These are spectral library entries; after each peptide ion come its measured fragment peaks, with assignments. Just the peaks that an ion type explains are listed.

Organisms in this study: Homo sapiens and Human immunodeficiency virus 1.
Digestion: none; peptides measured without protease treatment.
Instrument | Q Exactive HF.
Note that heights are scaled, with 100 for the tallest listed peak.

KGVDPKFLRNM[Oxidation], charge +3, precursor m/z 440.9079
101.107,2(a(1)) 120.081,12(F immonium) 129.102,100(int GV-CO) 157.097,2(int GV) 169.097,4(b(2)-NH3) 226.154,25(int PK) 267.181,3(b(3)-H2O) 268.165,6(b(3)-NH3)
272.123,2(int GVD) 285.191,6(b(3)) 372.224,3(a(4)) 373.223,6(int PKF) 382.208,10(b(4)-H2O) 383.192,22(b(4)-NH3) 400.218,67(b(4)) 436.196,5(y(3))
485.282,5(y(4)-CH4SO) 549.280,18(y(4)) 632.350,28(y(5)-CH4SO) 696.348,89(y(5)) 756.449,2(int PKFLRN) 760.444,7(y(6)-CH4SO) 807.416,4(y(6)-NH3) 824.442,28(y(6))
857.497,23(y(7)-CH4SO) 904.463,4(y(7)-NH3) 921.495,84(y(7)) 1128.613,3(y(10)-CH4SO) 1192.611,5(y(10))
Confidence in the match: 0.99

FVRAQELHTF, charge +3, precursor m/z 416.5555
101.071,15(Q immonium) 110.071,32(H immonium) 120.080,100(F immonium) 166.086,15(y(1)) 219.148,16(a(2)) 267.133,8(y(2)) 386.181,4(y(3)-H2O) 403.244,4(b(3))
499.265,4(y(4)-H2O) 731.381,3(b(6)) 844.462,4(b(7)) 983.503,22(y(8)-H2O) 1001.512,11(y(8)) 1065.545,7(b(9)-NH3) 1082.570,31(b(9)) 1100.581,14(y(9))
Confidence in the match: 0.99